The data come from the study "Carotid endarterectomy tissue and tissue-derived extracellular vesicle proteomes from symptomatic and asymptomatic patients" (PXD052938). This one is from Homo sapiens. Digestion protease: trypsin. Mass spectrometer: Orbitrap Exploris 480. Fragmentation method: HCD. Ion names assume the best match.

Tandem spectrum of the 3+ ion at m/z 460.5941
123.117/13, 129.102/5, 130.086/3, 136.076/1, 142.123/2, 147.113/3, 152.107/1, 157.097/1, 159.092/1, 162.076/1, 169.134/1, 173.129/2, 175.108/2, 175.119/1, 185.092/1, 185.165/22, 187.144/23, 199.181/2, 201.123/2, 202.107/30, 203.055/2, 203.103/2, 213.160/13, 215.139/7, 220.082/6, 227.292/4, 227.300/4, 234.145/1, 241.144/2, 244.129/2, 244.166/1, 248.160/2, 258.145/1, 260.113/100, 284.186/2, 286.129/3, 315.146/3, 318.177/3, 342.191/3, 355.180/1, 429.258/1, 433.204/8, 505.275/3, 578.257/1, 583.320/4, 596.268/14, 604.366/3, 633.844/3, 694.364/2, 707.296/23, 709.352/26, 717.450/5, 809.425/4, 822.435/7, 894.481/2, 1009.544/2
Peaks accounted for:
mz,ion
244.166,y2+ +KP
809.425,y7+
1009.544,y9+ +SI
505.275,y9++
583.320,y11++ +GV
633.844,y12++ +T
215.139,b2+ +LT
187.144,a2+
Match: LTGVSISQVNHKP, 0.65
Measured neutral mass: 1378.760 Da